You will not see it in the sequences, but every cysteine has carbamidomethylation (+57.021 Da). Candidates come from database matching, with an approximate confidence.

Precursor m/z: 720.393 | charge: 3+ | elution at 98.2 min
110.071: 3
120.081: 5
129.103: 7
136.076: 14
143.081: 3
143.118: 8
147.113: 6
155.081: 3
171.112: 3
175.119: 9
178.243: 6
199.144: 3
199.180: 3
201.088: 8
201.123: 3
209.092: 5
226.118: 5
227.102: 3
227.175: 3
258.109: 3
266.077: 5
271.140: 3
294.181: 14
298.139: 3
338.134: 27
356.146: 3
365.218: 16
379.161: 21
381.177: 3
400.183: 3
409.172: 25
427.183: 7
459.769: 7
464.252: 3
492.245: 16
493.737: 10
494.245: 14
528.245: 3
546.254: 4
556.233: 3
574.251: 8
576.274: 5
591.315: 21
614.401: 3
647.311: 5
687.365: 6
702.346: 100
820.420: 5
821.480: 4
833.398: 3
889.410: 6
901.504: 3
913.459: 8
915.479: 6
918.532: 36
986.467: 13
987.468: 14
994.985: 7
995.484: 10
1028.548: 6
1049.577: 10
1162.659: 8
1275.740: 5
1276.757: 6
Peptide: AAQEAGADGILLMPPHIWLR [0.90]
PTMs: none; Chemical formula: C98H155N27O26S; Explained intensity: 17%; Bonds covered: 10 of 19; Source protein: Dihydrodipicolinate synthetase (Moth_0631, Q2RKS9); Protein positions: 97-116; Organism: Moorella thermoacetica; Precursor neutral mass: 2158.157 Da; Order not fixed by the main ion series: A5-G6, A7-I10, P15-L19
Assigned peaks: y1+ (175.119), y6+ (821.480), y7+ (918.532), y7++ (459.769), y8+ (1049.577), y9+ (1162.659), y10+ (1275.740), b2+ (143.081), b3+ (271.140), b4+ (400.183), b6+ (528.245), y7-NH3+ (901.504), imm H (110.071)

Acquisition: The specimen is from Moorella thermoacetica ATCC 39073. Recorded for this sample: strain: ATCC 39073. The proteins were cleaved with trypsin. Recorded with HCD fragmentation (instrument: Orbitrap Fusion Lumos).